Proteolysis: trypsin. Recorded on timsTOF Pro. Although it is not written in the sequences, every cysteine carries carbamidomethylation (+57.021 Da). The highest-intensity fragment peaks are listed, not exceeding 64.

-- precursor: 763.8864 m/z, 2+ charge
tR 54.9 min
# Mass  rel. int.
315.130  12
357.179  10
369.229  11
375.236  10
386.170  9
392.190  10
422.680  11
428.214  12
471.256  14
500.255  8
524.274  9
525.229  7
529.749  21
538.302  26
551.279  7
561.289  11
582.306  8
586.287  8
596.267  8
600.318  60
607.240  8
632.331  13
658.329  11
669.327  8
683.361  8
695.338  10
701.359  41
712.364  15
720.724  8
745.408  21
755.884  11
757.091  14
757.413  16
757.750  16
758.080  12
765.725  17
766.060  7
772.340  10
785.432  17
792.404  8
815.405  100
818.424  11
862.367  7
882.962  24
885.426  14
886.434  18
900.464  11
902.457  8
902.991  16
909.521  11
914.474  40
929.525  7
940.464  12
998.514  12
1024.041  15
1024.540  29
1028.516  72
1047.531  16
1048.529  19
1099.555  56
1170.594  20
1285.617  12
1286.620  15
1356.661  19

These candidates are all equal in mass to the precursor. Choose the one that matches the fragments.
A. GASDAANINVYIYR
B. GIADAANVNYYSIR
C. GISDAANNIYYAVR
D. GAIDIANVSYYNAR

B, i.e. GIADAANVNYYSIR.

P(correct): 99%
Peaks accounted for: 815.405 = y6, 1028.516 = y8, 1099.555 = y9, 701.359 = y5, 914.474 = y7, 538.302 = y4, 1170.594 = y10, 1356.661 = y12, 712.364 = b8, 1286.620 = y11 M+1, 1285.617 = y11, 428.214 = b5, 375.236 = y3, 695.338 = b8-NH3, 357.179 = b4, 596.267 = b7-NH3
Probable co-eluting peptide: MIENGIKPVYVFDGKPPQMK, charge 3, m/z 764.39; its peaks: 600.318 = y5, 658.329 = b6, 785.432 = y7, 900.464 = y8, 1047.531 = y9